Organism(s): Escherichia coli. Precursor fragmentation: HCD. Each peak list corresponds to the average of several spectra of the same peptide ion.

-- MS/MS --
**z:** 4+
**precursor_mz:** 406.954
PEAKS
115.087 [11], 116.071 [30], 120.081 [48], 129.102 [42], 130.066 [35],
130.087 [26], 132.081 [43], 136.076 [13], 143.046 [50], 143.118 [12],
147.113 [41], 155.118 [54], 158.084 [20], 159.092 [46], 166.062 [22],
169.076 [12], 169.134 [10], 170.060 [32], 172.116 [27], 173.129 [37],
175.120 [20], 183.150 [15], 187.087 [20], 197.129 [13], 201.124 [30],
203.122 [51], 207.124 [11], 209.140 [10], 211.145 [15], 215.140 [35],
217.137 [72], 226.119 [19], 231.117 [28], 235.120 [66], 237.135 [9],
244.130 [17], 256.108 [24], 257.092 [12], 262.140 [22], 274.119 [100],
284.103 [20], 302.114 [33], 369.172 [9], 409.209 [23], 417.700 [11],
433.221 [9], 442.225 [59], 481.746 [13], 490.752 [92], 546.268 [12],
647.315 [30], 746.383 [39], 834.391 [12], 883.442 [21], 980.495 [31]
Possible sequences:
1) N[+0.9840]WVMIPHVTHFDK, confident, 99%
Modified residues: deamidation on N1
Chemical formula: C76H109N19O19S
Calculated monoisotopic mass: 1623.7868 Da
Protein match: Dihydrolipoyllysine-residue acetyltransferase component of pyruvate dehydrogenase complex (aceF, P06959)
Protein positions: 419-431
Taxon: Escherichia coli
Stretches of unproven order: N1-W2, V3-I5
Fragment annotation:
- 274.119: a2
- 490.752: y8 2+
- 235.120: internal PH
- 442.225: y7 2+
- 203.122: internal VM-CO
- 120.081: immonium F
- 159.092: immonium W
- 129.102: y1-H2O
- 147.113: y1
- 746.383: y6
- 173.129: internal VT-CO
- 302.114: b2
- 980.495: y8
- 201.124: internal VT
- 647.315: y5
- 231.117: internal VM
- 130.087: y1-NH3
- 409.209: y3
- 262.140: y2
- 883.442: y7
- 284.103: b2-H2O
- 244.130: y2-H2O
- 183.150: internal IP-CO
- 211.145: internal IP
- 481.746: y8-H2O 2+
- 546.268: y4
- 207.124: internal PH-CO
- 209.140: internal HV-CO
- 237.135: internal HV
- 433.221: y7-H2O 2+